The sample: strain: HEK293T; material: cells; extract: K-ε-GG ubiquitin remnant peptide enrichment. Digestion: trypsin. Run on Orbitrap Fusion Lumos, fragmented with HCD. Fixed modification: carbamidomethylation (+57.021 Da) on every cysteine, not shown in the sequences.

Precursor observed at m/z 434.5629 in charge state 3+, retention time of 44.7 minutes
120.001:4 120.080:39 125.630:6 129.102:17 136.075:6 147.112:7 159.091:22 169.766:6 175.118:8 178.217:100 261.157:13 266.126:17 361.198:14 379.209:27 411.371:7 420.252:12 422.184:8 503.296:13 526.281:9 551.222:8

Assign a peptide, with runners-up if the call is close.
HQIFSWK(gg)NK, very strong

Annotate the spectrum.
Imm-F = 120.08 | y(1)-H2O = 129.10 | y(1) = 147.11 | Imm-W = 159.09 | y(2) = 261.16 | b(2) = 266.13 | b(3)-H2O = 361.20 | b(3) = 379.21 | y(3) = 503.30 | b(4) = 526.28